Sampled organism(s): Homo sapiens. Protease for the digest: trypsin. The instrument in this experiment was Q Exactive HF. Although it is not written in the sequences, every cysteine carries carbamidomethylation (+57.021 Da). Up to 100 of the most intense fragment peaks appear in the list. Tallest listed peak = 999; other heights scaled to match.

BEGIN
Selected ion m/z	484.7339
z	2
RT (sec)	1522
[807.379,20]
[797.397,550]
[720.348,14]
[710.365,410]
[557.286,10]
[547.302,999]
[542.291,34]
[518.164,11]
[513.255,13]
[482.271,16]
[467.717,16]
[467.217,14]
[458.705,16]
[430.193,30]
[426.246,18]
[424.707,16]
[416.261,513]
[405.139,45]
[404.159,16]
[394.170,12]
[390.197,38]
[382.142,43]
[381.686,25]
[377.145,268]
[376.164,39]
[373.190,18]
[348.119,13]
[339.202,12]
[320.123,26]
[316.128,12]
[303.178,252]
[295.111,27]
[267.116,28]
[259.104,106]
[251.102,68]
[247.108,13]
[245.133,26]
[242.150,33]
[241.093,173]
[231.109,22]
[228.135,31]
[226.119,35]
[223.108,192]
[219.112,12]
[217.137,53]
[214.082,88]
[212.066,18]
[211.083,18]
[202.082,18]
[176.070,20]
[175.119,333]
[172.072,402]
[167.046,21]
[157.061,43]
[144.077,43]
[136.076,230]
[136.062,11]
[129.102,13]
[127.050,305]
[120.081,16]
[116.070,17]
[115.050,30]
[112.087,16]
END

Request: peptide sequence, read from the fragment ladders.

The precursor, m/z 484.7339 with charge state 2+, has neutral mass 967.453 Da.

y series | from C-terminus | start H2O + H+ (19.018):
y1 175.119: +156.101 = R
y2 303.178: +128.059 = Q
y3 416.261: +113.083 = L/I
y4 547.302: +131.041 = M
y5 710.365: +163.063 = Y
y6 797.397: +87.032 = S
How far from the last y ion to MH+? 171.06 = perhaps G + N (order unknown)

The b ions, taken from the N-terminus, build up from a proton (1.007):
b2 172.072: +171.065 = perhaps G + N (order unknown)
b3 259.104: +87.032 = S

Together the steps give (171.065 Da)SYMLQR, with each open stretch written as its mass. Leu and Ile weigh the same, so both are written L.

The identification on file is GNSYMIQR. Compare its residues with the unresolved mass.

171.065 = GN (calculated 171.064)
Total: 967.455 Da calculated, 967.453 Da from the precursor.

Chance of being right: 99%
Peak identities: 547.30 = y4, 797.40 = y6, 416.26 = y3, 710.37 = y5, 172.07 = b2, 175.12 = y1, 303.18 = y2, 136.08 = imm(Y), 223.11 = int SY-CO, 241.09 = b3-H2O, 259.10 = b3, 251.10 = int SY, 217.14 = int MI-CO, 405.14 = b4-NH3, 144.08 = a2, 382.14 = int SYM, 390.20 = y6-H2O²⁺, 242.15 = int IQ, 267.12 = int YM-CO, 295.11 = int YM, 245.13 = int MI, 231.11 = a3, 373.19 = int MIQ, 202.08 = int NS, 112.09 = imm(R-NH3), 404.16 = b4-H2O